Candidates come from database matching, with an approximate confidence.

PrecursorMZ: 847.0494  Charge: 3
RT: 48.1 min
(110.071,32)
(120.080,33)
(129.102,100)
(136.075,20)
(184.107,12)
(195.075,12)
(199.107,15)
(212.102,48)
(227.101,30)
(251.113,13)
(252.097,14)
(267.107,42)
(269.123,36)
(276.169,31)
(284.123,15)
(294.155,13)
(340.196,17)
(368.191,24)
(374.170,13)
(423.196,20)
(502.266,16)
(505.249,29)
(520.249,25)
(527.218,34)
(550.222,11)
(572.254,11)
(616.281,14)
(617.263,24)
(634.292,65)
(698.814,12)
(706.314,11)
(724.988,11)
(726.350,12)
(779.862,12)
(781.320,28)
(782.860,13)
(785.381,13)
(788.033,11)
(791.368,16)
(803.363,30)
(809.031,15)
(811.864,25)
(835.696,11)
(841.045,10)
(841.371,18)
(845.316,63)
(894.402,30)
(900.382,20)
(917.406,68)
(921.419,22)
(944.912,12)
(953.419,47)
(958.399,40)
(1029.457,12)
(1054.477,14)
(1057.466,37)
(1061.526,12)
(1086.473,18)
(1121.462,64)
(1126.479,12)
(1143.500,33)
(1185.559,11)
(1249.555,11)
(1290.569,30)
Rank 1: NPGVHEPGEPEFKYIGNM(+15.99)HGNEA, probability 0.99
Modified residues: oxidation on M18
Formula: C110H159N31O37S
Precursor mass error: +1.2 ppm
Bond coverage: 13 of 22
Organism: Homo sapiens
Stretches of unproven order: P7-E9, P10-E11, G16-M18, H19-A23
Peak assignments: 110.071: immonium H; 120.080: immonium F; 136.075: immonium Y; 184.107: a2; 195.075: b2-NH3; 199.107: internal EP-CO; 212.102: b2; 227.101: internal EP; 251.113: b3-H2O; 252.097: b3-NH3; 267.107: internal HE; 269.123: b3; 276.169: internal FK; 284.123: internal EPG; 294.155: internal GVH; 340.196: a4; 368.191: b4; 374.170: internal PEF; 423.196: internal GVHE; 502.266: internal PEFK; 505.249: b5; 520.249: internal PGVHE; 527.218: y5; 572.254: b11++; 616.281: b6-H2O; 617.263: b6-NH3; 634.292: b6; 698.814: y12++; 779.862: y14-CH4SO++; 781.320: y8-CH4SO; 782.860: b14-NH3++; 791.368: b14++; 809.031: y22+++; 811.864: y14++; 841.045: precursor-H2O+++; 841.371: precursor-NH3+++; 845.316: y8; 894.402: y9-CH4SO; 900.382: b9-NH3; 917.406: b9; 921.419: y17-CH4SO++; 944.912: y17-NH3++; 953.419: y17++; 958.399: y9; 1054.477: y19-CH4SO++; 1057.466: y10-CH4SO; 1086.473: y19++; 1121.462: y10; 1126.479: b11-NH3; 1143.500: b11; 1185.559: y11-CH4SO; 1249.555: y11; 1290.569: b12

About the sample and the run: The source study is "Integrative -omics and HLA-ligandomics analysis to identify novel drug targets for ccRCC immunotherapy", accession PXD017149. Organism of origin: Homo sapiens. HLA ligandomics of clear cell renal cell carcinoma tumors, paired non-tumor kidney tissue and benign tissues was used to find tumor-exclusive HLA-presented peptides. These were intersected with ccRCC-enriched pathway genes from transcriptomics to propose immunotherapy targets. Sample details: material: tumor tissue; clinical group: clear cell renal cell carcinoma; extract: HLA class II peptides (Tü39 and L243 immunoprecipitation). Protease: none. Recorded with HCD fragmentation (instrument: LTQ Orbitrap).